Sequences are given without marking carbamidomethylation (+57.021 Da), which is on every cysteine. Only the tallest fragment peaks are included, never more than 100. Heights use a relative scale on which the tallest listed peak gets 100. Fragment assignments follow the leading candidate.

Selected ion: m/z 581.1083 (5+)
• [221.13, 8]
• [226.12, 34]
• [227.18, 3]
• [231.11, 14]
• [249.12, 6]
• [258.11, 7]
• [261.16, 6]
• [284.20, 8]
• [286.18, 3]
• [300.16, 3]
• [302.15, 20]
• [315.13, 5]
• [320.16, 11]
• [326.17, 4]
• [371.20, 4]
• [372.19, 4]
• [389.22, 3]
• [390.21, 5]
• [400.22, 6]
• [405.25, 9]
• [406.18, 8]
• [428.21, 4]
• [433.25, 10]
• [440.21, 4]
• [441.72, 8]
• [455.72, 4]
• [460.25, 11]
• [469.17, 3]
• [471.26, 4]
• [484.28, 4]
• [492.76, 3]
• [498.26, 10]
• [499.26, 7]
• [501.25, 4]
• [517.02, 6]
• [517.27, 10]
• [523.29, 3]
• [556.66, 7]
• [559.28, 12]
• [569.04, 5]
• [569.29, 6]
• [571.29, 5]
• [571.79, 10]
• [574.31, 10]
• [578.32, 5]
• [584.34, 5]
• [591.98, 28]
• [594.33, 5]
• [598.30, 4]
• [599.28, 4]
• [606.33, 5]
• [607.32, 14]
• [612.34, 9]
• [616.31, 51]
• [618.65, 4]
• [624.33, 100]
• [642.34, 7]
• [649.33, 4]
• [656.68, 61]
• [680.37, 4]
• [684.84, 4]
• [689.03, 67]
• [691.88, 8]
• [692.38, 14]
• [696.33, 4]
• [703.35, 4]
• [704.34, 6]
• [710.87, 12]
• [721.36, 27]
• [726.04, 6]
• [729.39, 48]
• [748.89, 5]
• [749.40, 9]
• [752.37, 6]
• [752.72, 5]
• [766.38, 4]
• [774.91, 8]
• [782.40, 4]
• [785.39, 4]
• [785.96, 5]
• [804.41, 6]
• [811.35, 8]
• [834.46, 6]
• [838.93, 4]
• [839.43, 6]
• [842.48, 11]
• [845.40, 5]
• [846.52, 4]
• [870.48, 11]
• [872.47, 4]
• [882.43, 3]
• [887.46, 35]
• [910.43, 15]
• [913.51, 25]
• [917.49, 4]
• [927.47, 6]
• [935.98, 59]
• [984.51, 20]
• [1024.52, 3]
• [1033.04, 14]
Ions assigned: 390.21: y4 | 870.48: y10 | 578.32: y12^2 | 642.34: y13^2 | 710.87: y14^2 | 774.91: y15^2 | 838.93: y16^2 | 887.46: y17^2 | 591.98: y17^3 | 935.98: y18^2 | 624.33: y18^3 | 984.51: y19^2 | 656.68: y19^3 | 1033.04: y20^2 | 689.03: y20^3 | 258.11: b3 | 315.13: b4 | 428.21: b5 | 612.34: b7 | 927.47: y18-17^2 | 1024.52: y20-17^2 | 523.29: b6-18 | 400.22: a5 | 584.34: a7 | 226.12: internal PQ | 227.18: internal IL | 284.20: internal GIL | 300.16: internal EGI | 389.22: internal PPPP
Proposed sequence: GAEGILAPQPPPPQQHQERPGAAAIGSAR
Match confidence: very strong
Competing matches: none in contention
Theoretical neutral mass: 2900.5005 Da; From protein: Ataxin-2-like protein (ATXN2L, Q8WWM7); Taxon: Homo sapiens; Measured neutral mass: 2900.505 Da; Order not shown by the fragments: G1-E3, L6-A7, P8-Q9, E18-R19, P20-I25, G26-R29

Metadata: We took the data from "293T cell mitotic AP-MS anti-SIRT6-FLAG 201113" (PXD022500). Species sampled: Homo sapiens. Sample conditions: strain: HEK293T; material: cells; treatment: paclitaxel (mitotic arrest); time: mitosis; medium: DMEM with 10% fetal bovine serum; extract: anti-FLAG immunoprecipitation, in-gel digest. The protease used was trypsin. Spectra were acquired by HCD fragmentation; the instrument was Q Exactive HF.